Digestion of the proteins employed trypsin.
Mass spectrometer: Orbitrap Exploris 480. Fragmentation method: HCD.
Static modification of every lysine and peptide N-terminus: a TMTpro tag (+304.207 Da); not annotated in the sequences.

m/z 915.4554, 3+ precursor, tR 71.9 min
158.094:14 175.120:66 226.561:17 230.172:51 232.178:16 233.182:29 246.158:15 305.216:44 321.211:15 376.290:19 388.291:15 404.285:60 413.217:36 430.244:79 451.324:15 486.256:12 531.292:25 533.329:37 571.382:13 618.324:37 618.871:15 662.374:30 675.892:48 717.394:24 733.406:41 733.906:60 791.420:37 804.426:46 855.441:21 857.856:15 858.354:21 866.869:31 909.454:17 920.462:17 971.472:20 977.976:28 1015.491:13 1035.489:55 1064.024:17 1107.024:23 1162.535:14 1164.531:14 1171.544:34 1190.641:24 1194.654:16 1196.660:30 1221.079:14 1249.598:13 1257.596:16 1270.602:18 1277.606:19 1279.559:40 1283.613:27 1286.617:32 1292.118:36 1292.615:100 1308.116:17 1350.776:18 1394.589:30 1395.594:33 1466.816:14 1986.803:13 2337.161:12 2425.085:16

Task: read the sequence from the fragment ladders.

Precursor at m/z 915.4554 and 3+, hence neutral mass 2743.344 Da.

Reading from the C-terminal end, the y series starts at water plus a proton (19.018):
y1 175.120: +156.102 = R
y2 246.158: +71.038 = A
y4 430.244: +184.086 = possibly P + S
y5 531.292: +101.048 = T
y6 618.324: +87.032 = S
y7 717.394: +99.070 = V
y8 804.426: +87.032 = S
y10 1350.776: +546.350 = possibly K(+304.21) + N
The last y ion falls 1393.58 short of MH+, which corresponds to a gap, not read here

The b ions, taken from the N-terminus, build up from a proton (1.007):
b1 404.285: +403.278 = V with the terminal +304.21
b2 533.329: +129.044 = E
b3 662.374: +129.045 = E
b4 791.420: +129.046 = E
b5 920.462: +129.042 = E
b6 1035.489: +115.027 = D
b7 1164.531: +129.042 = E
b8 1279.559: +115.028 = D
b9 1394.589: +115.030 = D

Putting the steps together: VEEEEDEDD[546.350]SVST[184.086]AR. This is not a full sequence.

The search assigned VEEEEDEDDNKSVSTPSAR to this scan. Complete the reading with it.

- NK[+304.2071]: calculated 546.345, observed 546.350
- PS: calculated 184.085, observed 184.086
Calculated mass 2743.328 Da; observed 2743.344 Da.

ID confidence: very strong
Annotated peaks:
* 175.120 = y1
* 246.158 = y2
* 430.244 = y4
* 531.292 = y5
* 618.324 = y6
* 717.394 = y7
* 804.426 = y8
* 618.871 = y9^2
* 1350.776 = y10
* 675.892 = y10^2
* 733.406 = y11^2
* 855.441 = y13^2
* 404.285 = b1
* 533.329 = b2
* 662.374 = b3
* 791.420 = b4
* 920.462 = b5
* 1035.489 = b6
* 1164.531 = b7
* 1279.559 = b8
* 1394.589 = b9
* 1064.024 = b13^2
* 158.094 = y1-NH3
* 413.217 = y4-NH3
* 1162.535 = y18-NH3^2
* 376.290 = a1
* 909.454 = p-H2O^3
* 305.216 = cleaved tag
* 733.906 = y11^2+i
* 1395.594 = b9+i